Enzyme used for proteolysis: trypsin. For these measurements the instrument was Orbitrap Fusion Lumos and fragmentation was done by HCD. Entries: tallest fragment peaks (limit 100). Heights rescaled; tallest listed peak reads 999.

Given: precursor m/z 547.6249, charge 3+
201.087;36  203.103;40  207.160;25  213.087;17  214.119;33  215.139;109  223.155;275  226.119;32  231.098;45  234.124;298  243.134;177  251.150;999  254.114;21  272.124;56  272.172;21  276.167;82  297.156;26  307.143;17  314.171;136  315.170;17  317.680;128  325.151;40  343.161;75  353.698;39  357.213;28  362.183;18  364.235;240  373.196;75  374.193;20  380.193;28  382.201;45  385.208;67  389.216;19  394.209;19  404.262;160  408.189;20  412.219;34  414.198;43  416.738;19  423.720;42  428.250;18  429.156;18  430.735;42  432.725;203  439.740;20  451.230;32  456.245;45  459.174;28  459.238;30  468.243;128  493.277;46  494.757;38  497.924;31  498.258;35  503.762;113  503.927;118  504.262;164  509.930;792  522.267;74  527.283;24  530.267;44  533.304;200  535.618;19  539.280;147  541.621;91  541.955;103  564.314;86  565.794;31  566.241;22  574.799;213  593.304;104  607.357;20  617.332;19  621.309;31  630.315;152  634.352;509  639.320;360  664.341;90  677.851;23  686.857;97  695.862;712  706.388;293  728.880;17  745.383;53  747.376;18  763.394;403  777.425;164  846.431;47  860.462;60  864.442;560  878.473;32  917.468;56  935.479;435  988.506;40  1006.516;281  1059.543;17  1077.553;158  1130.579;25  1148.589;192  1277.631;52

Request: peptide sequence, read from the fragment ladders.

Precursor (3+) at m/z 547.6249: neutral mass 1639.853 Da.

y-ion ladder, read starting at the C-terminus, from H2O plus a proton (19.018):
y2 276.167: +257.149 = a gap that could be E + K, or R + T
y3 404.262: +128.095 = K
y4 533.304: +129.042 = E
y5 634.352: +101.048 = T
y6 763.394: +129.042 = E
y7 864.442: +101.048 = T
y8 935.479: +71.037 = A
y9 1006.516: +71.037 = A
y10 1077.553: +71.037 = A
y11 1148.589: +71.036 = A
y12 1277.631: +129.042 = E
Gap between the last y ion and the whole peptide (MH+): 363.23 = an open gap

b ions in order from the N-terminus, measured from a proton (1.007):
b2 251.150: +250.143 = a gap that could be H + L/I
b3 364.235: +113.085 = L/I
b4 493.277: +129.042 = E
b5 564.314: +71.037 = A
b7 706.388: +142.074 = a gap consistent with A + A
b8 777.425: +71.037 = A
b9 878.473: +101.048 = T

Together the steps give (250.143 Da)LEAAAATETEK(257.149 Da), with each open stretch written as its mass. Leu and Ile weigh the same, so both are written L.

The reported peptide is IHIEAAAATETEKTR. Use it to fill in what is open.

- IH: calculated 250.143, observed 250.143
- TR: calculated 257.149, observed 257.149
Calculated mass 1639.853 Da; observed 1639.853 Da.

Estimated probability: 99%
Marked peaks: 251.150: b2; 509.930: y14 3+; 695.862: y13 2+; 864.442: y7; 634.352: y5; 935.479: y8; 763.394: y6; 639.320: y12 2+; 706.388: b7; 1006.516: y9; 223.155: a2; 364.235: b3; 574.799: y11 2+; 432.725: y7 2+; 533.304: y4; 1148.589: y11; 243.134: int IE; 777.425: b8; 504.262: b10 2+; 404.262: y3; 1077.553: y10; 630.315: y12-H2O 2+; 539.280: y10 2+; 314.171: int IEA; 317.680: y5 2+; 468.243: y8 2+; 503.762: y9 2+; 215.139: int IE-CO; 541.955: p-NH3 3+; 686.857: y13-H2O 2+; 541.621: p-H2O 3+; 564.314: b5; 276.167: y2; 343.161: int EAAA; 373.196: y6-H2O 2+; 385.208: int IEAA; 860.462: b9-H2O; 917.468: y8-H2O; 272.124: int EAA; 745.383: y6-H2O; 1277.631: y12; 846.431: y7-H2O; 493.277: b4; 382.201: y6 2+; 231.098: int TE; 423.720: y7-H2O 2+; 430.735: b9-H2O 2+; 988.506: y9-H2O; 203.103: int TE-CO; 353.698: b7 2+; 494.757: y9-H2O 2+; 201.087: int EA; 214.119: int AAA; 451.230: int HIEA; 878.473: b9; 565.794: y11-H2O 2+; 459.238: y8-H2O 2+; 380.193: int HIE; 1130.579: y11-H2O; 254.114: int EAA-H2O; 439.740: b9 2+; 389.216: b8 2+; 362.183: int HIE-H2O; 213.087: int TE-H2O; 1059.543: y10-H2O